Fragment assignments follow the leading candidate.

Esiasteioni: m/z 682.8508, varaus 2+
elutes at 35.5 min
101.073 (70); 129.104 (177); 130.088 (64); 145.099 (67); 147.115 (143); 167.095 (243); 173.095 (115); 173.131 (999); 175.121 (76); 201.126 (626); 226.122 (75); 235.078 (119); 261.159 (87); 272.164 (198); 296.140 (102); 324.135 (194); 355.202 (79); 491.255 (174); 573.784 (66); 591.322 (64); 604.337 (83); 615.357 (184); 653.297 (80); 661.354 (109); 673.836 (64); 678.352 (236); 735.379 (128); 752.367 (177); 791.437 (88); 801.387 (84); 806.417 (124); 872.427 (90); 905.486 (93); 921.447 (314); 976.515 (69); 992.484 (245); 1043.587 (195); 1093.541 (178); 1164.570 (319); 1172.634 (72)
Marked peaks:
* 147.12 = y1
* 261.16 = y2
* 491.26 = y4
* 604.34 = y5
* 735.38 = y6
* 806.42 = y7
* 921.45 = y8
* 992.48 = y9
* 1093.54 = y10
* 1164.57 = y11
* 201.13 = b2
* 272.16 = b3
* 129.10 = y1-18
* 130.09 = y1-17
* 573.78 = y11-18^2
* 355.20 = b4-18
* 173.13 = a2
* 145.10 = int AT-28
* 173.10 = int AT
Best candidate: TVATAN(deam)AMLTENK
Conf.: firm
Modified residues: deamidation on N6; Calculated monoisotopic mass: 1363.6653 Da; Explained intensity: 63%; Bond coverage: 10 of 12; Measured neutral mass: 1363.687 Da; Residues whose order the peaks leave open: T1-V2, T10-E11

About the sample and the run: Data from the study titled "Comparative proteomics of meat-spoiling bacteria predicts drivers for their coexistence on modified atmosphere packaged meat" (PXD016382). Recorded for this sample: material: bacterial cells; medium: meat simulation medium; time: exponential growth phase. Digest: trypsin. MS instrument: Q Exactive HF-X | fragmentation: HCD.